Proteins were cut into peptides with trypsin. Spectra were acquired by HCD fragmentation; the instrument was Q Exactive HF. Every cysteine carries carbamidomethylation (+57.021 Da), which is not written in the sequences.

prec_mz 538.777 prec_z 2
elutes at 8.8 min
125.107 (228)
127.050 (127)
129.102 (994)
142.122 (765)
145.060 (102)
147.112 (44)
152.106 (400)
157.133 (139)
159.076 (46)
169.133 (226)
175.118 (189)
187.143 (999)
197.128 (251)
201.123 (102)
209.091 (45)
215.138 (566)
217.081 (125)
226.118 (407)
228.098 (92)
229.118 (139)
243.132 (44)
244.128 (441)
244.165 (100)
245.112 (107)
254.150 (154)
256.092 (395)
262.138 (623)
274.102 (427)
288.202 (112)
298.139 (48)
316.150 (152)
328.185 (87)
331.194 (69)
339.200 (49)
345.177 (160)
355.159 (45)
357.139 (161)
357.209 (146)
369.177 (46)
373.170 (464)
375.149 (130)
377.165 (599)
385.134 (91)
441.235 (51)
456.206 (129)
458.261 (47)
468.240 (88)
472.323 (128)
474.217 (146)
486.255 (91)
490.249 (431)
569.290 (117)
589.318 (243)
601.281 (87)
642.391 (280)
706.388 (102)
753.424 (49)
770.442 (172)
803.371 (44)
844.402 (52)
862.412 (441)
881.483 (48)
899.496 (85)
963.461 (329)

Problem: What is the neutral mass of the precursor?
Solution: That works out to 1075.539 Da: (m/z − 1.00728) × 2.

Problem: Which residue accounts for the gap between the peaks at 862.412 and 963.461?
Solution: Subtraction gives 101.049, which matches the residue mass of threonine (T) (101.048).

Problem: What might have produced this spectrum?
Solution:
1. LTGSEVLDKD | 0.99

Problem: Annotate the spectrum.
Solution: a2 (187.143) | b2-H2O (197.128) | b2 (215.138) | y2-H2O (244.128) | a3 (244.165) | y2-NH3 (245.112) | b3-H2O (254.150) | internal-GSE-H2O (256.092) | y2 (262.138) | internal-GSE (274.102) | internal-SEV-H2O (298.139) | internal-SEV (316.150) | internal-VLD (328.185) | internal-LDK (357.209) | internal-GSEV (373.170) | internal-TGSE (375.149) | y3 (377.165) | y4 (490.249) | b6-H2O (569.290) | y5 (589.318) | y8-H2O (844.402) | y8 (862.412) | y9 (963.461)

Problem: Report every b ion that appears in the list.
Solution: b2.